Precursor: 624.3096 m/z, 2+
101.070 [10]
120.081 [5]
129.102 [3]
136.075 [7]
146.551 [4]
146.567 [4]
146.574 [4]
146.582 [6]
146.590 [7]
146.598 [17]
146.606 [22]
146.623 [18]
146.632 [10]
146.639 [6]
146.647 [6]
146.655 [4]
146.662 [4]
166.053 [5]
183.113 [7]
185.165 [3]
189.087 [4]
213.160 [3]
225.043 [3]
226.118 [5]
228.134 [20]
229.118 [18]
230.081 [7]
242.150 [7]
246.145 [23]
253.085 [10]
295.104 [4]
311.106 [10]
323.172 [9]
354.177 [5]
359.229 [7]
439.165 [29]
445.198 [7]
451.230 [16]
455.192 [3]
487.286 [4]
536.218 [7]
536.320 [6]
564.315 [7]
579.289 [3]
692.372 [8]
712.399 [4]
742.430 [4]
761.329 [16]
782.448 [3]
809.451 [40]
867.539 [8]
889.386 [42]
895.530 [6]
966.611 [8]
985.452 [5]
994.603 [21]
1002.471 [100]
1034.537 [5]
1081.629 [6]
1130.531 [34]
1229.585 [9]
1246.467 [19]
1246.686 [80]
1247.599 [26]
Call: YM(+15.99)QPPQQIQV
Assignment confidence: confident, 99%
Elemental formula: C55H86N14O17S; Calculated monoisotopic mass: 1246.6016 Da; Matched intensity: 53%; Backbone bonds with an ion: 7 of 9; Taxon: Homo sapiens; Precursor neutral mass: 1246.605 Da; Residues the ladder does not order: Y1-M2, P5-Q6
Peaks accounted for: y2 (246.145); y3 (359.229); y4 (487.286); y6 (712.399); y7 (809.451); b2 (311.106); b3 (439.165); b4 (536.218); b6 (761.329); b7 (889.386); b8 (1002.471); b9 (1130.531); y2-H2O (228.134); y2-NH3 (229.118); b8-NH3 (985.452); internal QP (226.118); internal QI (242.150); internal QPP (323.172); internal PQQ (354.177); internal QPPQ (451.230); internal PPQQI (564.315); internal PPQQIQ (692.372); immonium Q (101.070); immonium Y (136.075)

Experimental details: In terms of species, the sample is from Homo sapiens. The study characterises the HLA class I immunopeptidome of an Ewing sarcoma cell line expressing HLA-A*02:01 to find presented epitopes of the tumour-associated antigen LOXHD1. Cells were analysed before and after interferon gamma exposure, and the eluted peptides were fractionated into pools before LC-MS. Sample details: run type: fraction series; strain: SK-N-MC expressing HLA-A*02:01; material: cells; health: Ewing sarcoma; treatment: untreated; extract: HLA class I peptides (bb7.2 immunoprecipitation); fraction: 8. Keep in mind that nobody digested this sample with a protease before measuring it. Recorded on Orbitrap Fusion.